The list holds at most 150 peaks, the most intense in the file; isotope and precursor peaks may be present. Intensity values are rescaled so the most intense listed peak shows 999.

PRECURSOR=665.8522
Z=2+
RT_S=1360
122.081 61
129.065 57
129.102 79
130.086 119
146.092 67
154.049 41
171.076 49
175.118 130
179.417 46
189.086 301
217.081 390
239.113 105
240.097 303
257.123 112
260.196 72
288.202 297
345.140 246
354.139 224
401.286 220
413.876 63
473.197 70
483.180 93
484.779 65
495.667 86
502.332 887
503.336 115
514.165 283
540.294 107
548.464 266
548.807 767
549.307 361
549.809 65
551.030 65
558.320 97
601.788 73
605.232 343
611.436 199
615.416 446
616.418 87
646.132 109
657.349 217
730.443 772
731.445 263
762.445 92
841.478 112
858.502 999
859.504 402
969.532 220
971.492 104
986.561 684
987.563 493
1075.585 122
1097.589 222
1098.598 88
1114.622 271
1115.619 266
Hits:
#1 SEQQQDITIIR [99%]
Chemical formula: C55H95N17O21
Theoretical neutral mass: 1329.6888 Da
Precursor mass error: +0.8 ppm
Share of listed intensity explained: 73%
Source protein: Uncharacterized protein (SS50377_16169, V6LSU8)
Position in protein: 207-217
Taxon: Spironucleus salmonicida
Interpreted peaks: {"175.118": "y1", "189.086": "a2", "217.081": "b2", "257.123": "int(QQ)", "288.202": "y2", "345.140": "b3", "401.286": "y3", "473.197": "b4", "484.779": "y8-H2O^2", "502.332": "y4", "503.336": "y4 isotope", "548.807": "y9-H2O^2", "549.307": "y9-H2O^2 isotope", "549.809": "y9-H2O^2 2nd isotope", "615.416": "y5", "616.418": "y5 isotope", "730.443": "y6", "731.445": "y6 isotope", "841.478": "y7-NH3", "858.502": "y7", "859.504": "y7 isotope", "969.532": "y8-NH3", "986.561": "y8", "987.563": "y8 isotope", "1097.589": "y9-NH3", "1098.598": "y9-NH3 isotope", "1114.622": "y9", "1115.619": "y9 isotope"}

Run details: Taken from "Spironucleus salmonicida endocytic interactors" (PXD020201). Organism of origin: Spironucleus salmonicida. Recorded for this sample: extract: native anti-HA co-immunoprecipitation eluate. Enzyme: trypsin. Instrument: Orbitrap Fusion Lumos.